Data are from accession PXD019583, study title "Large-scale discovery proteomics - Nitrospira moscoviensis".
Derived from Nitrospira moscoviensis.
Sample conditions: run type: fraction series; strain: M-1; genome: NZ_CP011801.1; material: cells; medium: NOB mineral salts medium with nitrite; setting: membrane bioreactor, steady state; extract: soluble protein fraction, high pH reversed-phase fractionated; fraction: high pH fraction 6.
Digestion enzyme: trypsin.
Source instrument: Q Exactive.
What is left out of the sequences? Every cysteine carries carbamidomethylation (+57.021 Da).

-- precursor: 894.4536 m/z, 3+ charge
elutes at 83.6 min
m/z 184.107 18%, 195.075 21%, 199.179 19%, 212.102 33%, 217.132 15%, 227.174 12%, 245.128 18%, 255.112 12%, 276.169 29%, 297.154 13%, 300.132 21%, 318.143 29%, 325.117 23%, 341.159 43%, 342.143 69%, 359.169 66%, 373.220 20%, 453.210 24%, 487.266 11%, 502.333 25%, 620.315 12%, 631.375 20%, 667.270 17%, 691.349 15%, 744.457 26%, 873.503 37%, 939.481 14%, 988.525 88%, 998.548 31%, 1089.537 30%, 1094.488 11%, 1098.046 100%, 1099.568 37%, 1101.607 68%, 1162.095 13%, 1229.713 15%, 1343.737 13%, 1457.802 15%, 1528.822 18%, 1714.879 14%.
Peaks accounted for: 502.333: y4, 631.375: y5 +E, 744.457: y6 +L, 873.503: y7 +E, 988.525: y8 +D, 1101.607: y9 +I, 1229.713: y10 +K, 1343.737: y11 +N, 1528.822: y13 +AN, 1714.879: y15 +GE, 939.481: y16++ +Y, 1098.046: y19++ +PGY, 1162.095: y20++ +K, 212.102: b2 +NP, 359.169: b3 +F, 487.266: b4 +K, 1089.537: y19-NH3++, 195.075: b2-NH3, 341.159: b3-H2O, 342.143: b3-NH3, 184.107: a2, 199.179: int(LI-CO), 217.132: int(PF-CO), 227.174: int(LI), 245.128: int(PF), 276.169: int(FK), 318.143: int(PGY), 373.220: int(PFK), 667.270: int(PGYYGE)
Sequence: NPFKPGYYGEANNKIDELETLIR
Match probability: 99%
Other contenders: none
Intensity explained: 81% | Backbone bonds with an ion: 14 of 22 | Source protein: Putative Tn7-like transposition protein C (NITMOv2_0118, A0A0K2G6J0) | Residues: 106-128 | Neutral mass: 2680.339 Da | Order not shown by the fragments: N1-P2, P5-Y7, G9-E10, A11-N12, T20-R23